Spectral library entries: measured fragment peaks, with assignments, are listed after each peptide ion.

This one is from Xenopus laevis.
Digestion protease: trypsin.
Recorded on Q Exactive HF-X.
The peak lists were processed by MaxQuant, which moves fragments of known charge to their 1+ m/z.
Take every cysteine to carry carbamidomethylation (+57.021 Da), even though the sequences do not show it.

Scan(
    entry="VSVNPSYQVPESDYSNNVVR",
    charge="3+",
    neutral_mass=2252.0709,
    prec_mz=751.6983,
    mass=[101.071, 104.341, 129.102, 133.794, 136.076, 147.112, 174.160, 175.119, 187.108, 199.108, 201.732, 210.026, 227.103, 227.976, 227.990, 247.108, 250.102, 265.118, 274.187, 295.818, 301.627, 301.648, 314.136, 353.218, 400.219, 440.244, 476.214, 499.643, 575.278, 599.136, 601.342, 631.294, 688.374, 695.342, 737.880, 743.356, 796.293, 851.436, 857.416, 875.427, 925.445, 966.469, 1010.424, 1053.500, 1081.463, 1090.548, 1182.544, 1279.592, 1381.754, 1386.281],
    intensity=[3, 3, 8, 4, 25, 4, 8, 8, 4, 12, 4, 5, 11, 3, 3, 4, 3, 9, 4, 4, 6, 11, 4, 8, 4, 5, 12, 3, 6, 3, 4, 4, 27, 4, 9, 4, 11, 25, 4, 10, 4, 10, 4, 36, 5, 4, 10, 100, 4, 5],
    assignment=["Q immonium", "", "", "", "Y immonium", "", "", "y1", "b2", "int. PE-CO", "", "", "int. PE", "", "", "", "", "", "y2", "", "", "", "int. PES", "", "b4", "", "int. PSYQ", "", "int. PSYQV", "", "y5", "y11-H2O 2+", "y6", "", "", "", "", "y7", "b8-H2O", "b8", "", "y8", "", "y9", "", "", "y10", "y11", "", ""]
)
P(correct): 0.99

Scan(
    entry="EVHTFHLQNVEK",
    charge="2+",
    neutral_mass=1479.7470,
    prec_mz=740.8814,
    mass=[110.071, 116.450, 120.081, 129.102, 136.076, 146.703, 147.112, 147.160, 167.055, 173.128, 175.119, 194.409, 201.123, 207.120, 214.120, 214.649, 214.662, 222.729, 227.102, 240.134, 242.150, 258.144, 276.155, 280.367, 286.150, 299.061, 300.535, 301.647, 326.170, 348.167, 359.029, 366.176, 399.234, 439.255, 439.719, 449.214, 467.228, 489.255, 498.302, 515.330, 522.258, 536.261, 553.771, 567.309, 596.283, 659.842, 661.366, 722.867, 723.421, 724.398, 730.413, 733.340, 814.722, 867.467, 1014.534, 1075.242, 1088.525, 1115.588, 1186.838, 1252.646, 1462.740],
    intensity=[43, 6, 14, 32, 6, 5, 28, 9, 18, 6, 65, 5, 20, 5, 6, 15, 11, 6, 13, 8, 10, 27, 15, 6, 8, 28, 6, 10, 31, 12, 10, 18, 18, 22, 18, 11, 6, 10, 6, 100, 7, 8, 29, 15, 6, 7, 40, 10, 8, 75, 10, 18, 9, 25, 15, 6, 24, 30, 6, 17, 47],
    assignment=["H immonium", "", "F immonium", "y1-H2O", "", "", "y1", "", "", "", "", "", "a2", "", "", "", "", "", "", "", "", "y2-H2O", "y2", "", "", "", "", "", "", "b3-H2O", "", "b3", "", "", "", "b4-H2O", "b4", "", "", "", "", "", "b9 2+", "", "b5-H2O", "", "", "", "", "", "y6", "b6-H2O", "", "y7", "y8", "", "b9-H2O", "y9", "", "y10", ""]
)
P(correct): 0.99